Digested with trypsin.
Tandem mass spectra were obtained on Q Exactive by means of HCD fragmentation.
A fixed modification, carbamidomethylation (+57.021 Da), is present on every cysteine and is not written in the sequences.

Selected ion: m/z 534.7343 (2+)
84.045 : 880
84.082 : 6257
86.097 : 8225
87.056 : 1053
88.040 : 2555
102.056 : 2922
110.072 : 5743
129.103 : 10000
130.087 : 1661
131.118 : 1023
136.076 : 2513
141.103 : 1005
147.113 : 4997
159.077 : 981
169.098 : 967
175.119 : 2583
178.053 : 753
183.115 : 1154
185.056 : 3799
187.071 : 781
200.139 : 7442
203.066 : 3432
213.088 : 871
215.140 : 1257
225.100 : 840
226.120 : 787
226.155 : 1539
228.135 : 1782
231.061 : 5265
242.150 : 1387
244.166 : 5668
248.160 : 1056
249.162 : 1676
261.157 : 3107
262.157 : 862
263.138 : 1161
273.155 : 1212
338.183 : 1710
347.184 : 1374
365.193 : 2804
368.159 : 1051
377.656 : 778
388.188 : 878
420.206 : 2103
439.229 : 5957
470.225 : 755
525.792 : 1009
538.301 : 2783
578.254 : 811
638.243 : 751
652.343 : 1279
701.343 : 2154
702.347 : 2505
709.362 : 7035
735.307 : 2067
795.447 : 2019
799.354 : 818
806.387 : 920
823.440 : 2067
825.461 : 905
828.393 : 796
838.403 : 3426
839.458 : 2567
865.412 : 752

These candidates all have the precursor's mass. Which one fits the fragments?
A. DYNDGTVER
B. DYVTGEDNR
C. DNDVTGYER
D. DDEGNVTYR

Selected: D, DDEGNVTYR. Matched b and y ions: 1 for A, 1 for B, 2 for C and 8 for D.

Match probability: 0.99
Fragment assignments: 709.36 (y6), 439.23 (y3), 231.06 (b2), 203.07 (a2), 838.40 (y7), 102.06 (immonium E), 538.30 (y4), 175.12 (y1), 88.04 (a1), 136.08 (immonium Y), 338.18 (y2), 652.34 (y5), 87.06 (immonium N), 84.05 (immonium E-H2O)